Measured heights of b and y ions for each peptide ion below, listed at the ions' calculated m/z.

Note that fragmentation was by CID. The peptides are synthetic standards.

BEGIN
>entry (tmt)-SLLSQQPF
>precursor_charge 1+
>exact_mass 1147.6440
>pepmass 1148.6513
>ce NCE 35
#m/z	Intensität	Zuordnung
430.286	5	b2
543.370	10	b3
630.402	9	b4
758.461	20	b5
886.520	100	b6
983.572	2	b7
END

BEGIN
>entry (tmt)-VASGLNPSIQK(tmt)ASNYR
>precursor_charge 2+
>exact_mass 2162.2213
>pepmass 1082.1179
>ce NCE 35
#m/z	Intensität	Zuordnung
329.239	13	b1
338.182	2	y2
400.276	13	b2
452.225	4	y3
487.308	13	b3
539.257	9	y4
544.329	26	b4
610.294	13	y5
657.413	34	b5
696.893	17	y10 2+
753.915	13	y11 2+
771.456	87	b6
777.474	6	b11 2+
810.457	2	y12 2+
812.993	2	b12 2+
838.968	9	y13 2+
856.509	4	b13 2+
868.509	4	b7
882.484	13	y14 2+
913.530	9	b14 2+
918.002	28	y15 2+
955.541	11	b8
967.552	17	y6
995.062	26	b15 2+
1095.611	21	y7
1196.684	9	b10
1208.695	11	y8
1295.727	9	y9
1392.780	100	y10
1506.823	36	y11
1553.942	11	b11
1619.907	6	y12
1624.979	4	b12
1676.928	15	y13
1763.960	19	y14
1826.054	2	b14
1834.997	23	y15
1989.117	6	b15
END

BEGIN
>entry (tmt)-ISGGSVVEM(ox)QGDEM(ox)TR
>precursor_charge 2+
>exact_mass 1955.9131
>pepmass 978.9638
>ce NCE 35
#m/z	Intensität	Zuordnung
343.254	18	b1
423.202	6	y3
430.286	14	b2
487.308	8	b3
544.329	8	b4
552.245	73	y4
631.361	18	b5
667.272	3	y5
724.293	9	y6
730.430	33	b6
735.814	2	y13 2+
829.498	36	b7
852.352	6	y7
958.541	62	b8
999.387	20	y8
1105.576	15	b9
1128.430	20	y9
1227.498	18	y10
1233.635	12	b10
1290.656	5	b11
1326.566	5	y11
1405.683	100	b12
1413.599	6	y12
1470.620	14	y13
1527.641	11	y14
1534.726	14	b13
1614.673	35	y15
1681.761	3	b14
1782.809	3	b15
END

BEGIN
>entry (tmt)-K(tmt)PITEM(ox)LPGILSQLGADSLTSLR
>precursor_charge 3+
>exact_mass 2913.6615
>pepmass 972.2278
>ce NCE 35
#m/z	Intensität	Zuordnung
375.235	4	y3
399.286	2	b3 2+
449.810	5	b4 2+
476.283	6	y4
514.331	33	b5 2+
587.428	58	b1
589.367	6	y5
644.391	65	b7 2+
676.399	32	y6
680.875	3	y13 2+
692.917	6	b8 2+
721.428	28	b9 2+
765.928	1	y15 2+
777.970	55	b10 2+
791.426	19	y7
797.565	5	b3
814.454	56	y16 2+
834.512	47	b11 2+
862.463	20	y8
870.996	5	y17 2+
878.028	16	b12 2+
898.613	4	b4
919.484	100	y9
942.057	18	b13 2+
944.514	10	y18 2+
998.599	50	b14 2+
1027.110	12	b15 2+
1027.655	20	b5
1032.568	46	y10
1062.629	17	b16 2+
1120.142	24	b17 2+
1160.627	18	y11
1163.658	6	b18 2+
1164.628	5	y22 2+
1174.691	12	b6
1220.200	8	b19 2+
1247.659	66	y12
1270.724	8	b20 2+
1287.775	49	b7
1314.240	1	b21 2+
1360.743	43	y13
1370.782	4	b22 2+
1441.849	2	b9
1473.827	4	y14
1530.849	6	y15
1554.933	4	b10
1627.901	38	y16
1668.017	2	b11
1740.985	1	y17
END

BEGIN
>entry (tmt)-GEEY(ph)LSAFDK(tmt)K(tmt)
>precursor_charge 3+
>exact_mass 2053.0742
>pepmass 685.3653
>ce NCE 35
#m/z	Intensität	Zuordnung
287.192	2	b1
367.270	100	y2 2+
376.276	9	y1
416.234	10	b2
424.784	11	y3 2+
498.318	19	y4 2+
533.837	11	y5 2+
545.277	8	b3
577.353	12	y6 2+
633.895	14	y7 2+
733.534	7	y2
755.410	9	y8 2+
788.307	5	b4
819.931	2	y9 2+
839.910	6	b10 2+
848.561	9	y3
901.391	22	b5
988.423	2	b6
995.629	3	y4
1059.460	3	b7
1206.528	5	b8
1321.555	29	b9
END

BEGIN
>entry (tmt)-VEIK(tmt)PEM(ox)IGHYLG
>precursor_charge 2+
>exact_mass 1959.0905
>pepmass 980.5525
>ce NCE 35
#m/z	Intensität	Zuordnung
329.239	3	b1
458.281	13	b2
489.246	3	y4
546.267	6	y5
571.365	6	b3
577.863	6	b6 2+
651.381	3	b7 2+
659.351	3	y6
707.923	6	b8 2+
736.433	13	b9 2+
804.963	94	b10 2+
806.387	10	y7
816.437	6	y12 2+
886.495	87	b11 2+
928.623	65	b4
943.036	100	b12 2+
1032.482	23	y9
1154.719	16	b6
1301.754	6	b7
1389.740	6	y10
1414.838	10	b8
1471.859	6	b9
1502.824	3	y11
1631.866	6	y12
END

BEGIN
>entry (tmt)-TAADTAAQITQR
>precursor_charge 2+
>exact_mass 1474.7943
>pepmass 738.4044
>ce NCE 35
#m/z	Intensität	Zuordnung
303.178	6	y2
331.218	11	b1
358.706	2	y6 2+
402.255	13	b2
404.225	6	y3
444.749	3	y8 2+
473.292	13	b3
517.309	5	y4
588.319	87	b4
645.368	9	y5
689.367	14	b5
716.405	67	y6
760.404	17	b6
787.442	12	y7
831.441	17	b7
888.490	100	y8
959.500	28	b8
1003.517	17	y9
1072.584	15	b9
1074.554	19	y10
1145.591	23	y11
1173.631	5	b10
1301.690	9	b11
END

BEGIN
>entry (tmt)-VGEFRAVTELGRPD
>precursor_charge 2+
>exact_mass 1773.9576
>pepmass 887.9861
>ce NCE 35
#m/z	Intensität	Zuordnung
329.239	5	b1
386.260	5	b2
515.303	24	b3
557.304	29	y5
609.838	11	b9 2+
630.838	16	y11 2+
662.371	5	b4
666.380	8	b10 2+
686.347	5	y6
694.890	8	b11 2+
695.360	5	y12 2+
723.870	5	y13 2+
772.941	100	b12 2+
787.394	8	y7
818.472	11	b5
821.467	50	b13 2+
957.500	13	y9
988.578	11	b7
1089.625	5	b8
1218.668	39	b9
1260.670	11	y11
1331.752	5	b10
1388.774	5	b11
1389.712	3	y12
END

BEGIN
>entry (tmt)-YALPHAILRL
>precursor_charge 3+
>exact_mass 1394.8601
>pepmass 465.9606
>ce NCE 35
#m/z	Intensität	Zuordnung
288.203	2	y2
361.737	9	y6 2+
393.234	14	b1
401.287	18	y3
406.237	86	b5 2+
410.264	22	y7 2+
441.755	26	b6 2+
498.297	8	b7 2+
514.371	41	y4
554.839	1	b8 2+
577.355	97	b3
585.408	100	y5
674.407	14	b4
722.467	18	y6
819.520	5	y7
END

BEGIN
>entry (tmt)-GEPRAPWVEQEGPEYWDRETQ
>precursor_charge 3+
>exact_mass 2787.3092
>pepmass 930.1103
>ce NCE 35
#m/z	Intensität	Zuordnung
287.192	2	b1
370.716	3	b5 2+
416.234	29	b2
417.691	9	y6 2+
499.222	3	y7 2+
512.282	9	b7 2+
513.287	3	b3
533.268	26	y4
561.817	7	b8 2+
563.744	3	y8 2+
612.270	7	y9 2+
626.338	29	b9 2+
640.781	9	y10 2+
648.295	9	y5
669.388	12	b4
690.367	29	b10 2+
705.302	17	y11 2+
740.425	16	b5
754.888	38	b11 2+
769.331	5	y12 2+
783.399	19	b12 2+
831.925	16	b13 2+
833.853	9	y13 2+
834.374	14	y6
837.478	5	b6
883.387	12	y14 2+
896.447	93	b14 2+
976.427	3	y15 2+
977.978	16	b15 2+
997.437	22	y7
1023.557	10	b7
1024.953	12	y16 2+
1060.471	3	y17 2+
1071.018	16	b16 2+
1122.626	12	b8
1126.480	9	y8
1128.532	62	b17 2+
1138.522	5	y18 2+
1187.048	100	y19 2+
1206.582	14	b18 2+
1223.533	22	y9
1251.668	9	b9
1271.103	14	b19 2+
1280.554	36	y10
1321.627	29	b20 2+
1409.597	7	y11
1508.770	5	b11
1537.655	3	y12
1565.791	3	b12
1666.698	3	y13
END